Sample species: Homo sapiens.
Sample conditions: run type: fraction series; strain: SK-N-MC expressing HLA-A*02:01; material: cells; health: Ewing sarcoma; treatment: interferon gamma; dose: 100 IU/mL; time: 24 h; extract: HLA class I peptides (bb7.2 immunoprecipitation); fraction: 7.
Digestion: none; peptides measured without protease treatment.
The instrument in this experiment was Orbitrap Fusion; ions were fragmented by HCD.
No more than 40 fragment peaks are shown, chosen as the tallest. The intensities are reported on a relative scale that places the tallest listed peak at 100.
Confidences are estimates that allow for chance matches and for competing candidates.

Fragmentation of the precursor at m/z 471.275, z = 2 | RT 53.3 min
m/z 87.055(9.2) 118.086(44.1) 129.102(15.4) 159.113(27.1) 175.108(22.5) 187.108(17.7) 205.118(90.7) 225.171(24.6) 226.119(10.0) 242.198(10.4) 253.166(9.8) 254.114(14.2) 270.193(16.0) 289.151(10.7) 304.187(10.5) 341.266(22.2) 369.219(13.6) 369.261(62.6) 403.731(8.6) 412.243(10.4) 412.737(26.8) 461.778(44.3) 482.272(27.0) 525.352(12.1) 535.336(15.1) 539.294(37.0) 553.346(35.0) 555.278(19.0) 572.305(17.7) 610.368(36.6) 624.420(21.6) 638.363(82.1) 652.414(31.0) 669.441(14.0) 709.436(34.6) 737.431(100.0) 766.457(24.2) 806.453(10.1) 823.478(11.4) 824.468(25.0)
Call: RIPDGVVSV
How sure: 99%
Lower-ranked matches: nothing close
Modifications: none
Chemical formula: C41H72N12O13
Share of listed intensity explained: 58%
Bonds covered: 6 of 8
From protein: Calsyntenin-1 (CLSTN1, O94985)
Protein positions: 372-380
Protein's organism: Homo sapiens
Stretches of unproven order: R1-I2, P3-D4
Assigned peaks: {"y1": 118.086, "y2-H2O": 187.108, "y2": 205.118, "a2": 242.198, "b2-NH3": 253.166, "b2": 270.193, "y3": 304.187, "b7(2+)": 369.219, "b8-H2O(2+)": 403.731, "b8(2+)": 412.737, "b4": 482.272, "b5": 539.294, "int. PDGVVS": 555.278, "a6": 610.368, "b6": 638.363, "a7": 709.436, "b7": 737.431, "b8-H2O": 806.453, "b8": 824.468}
Likely also present: RLVPSVNGV, charge 2, m/z 470.78; its peaks: y2 175.108, y3 289.151, b3 369.261, b5 553.346, y6 572.305, b6 652.414, b7 766.457, b8 823.478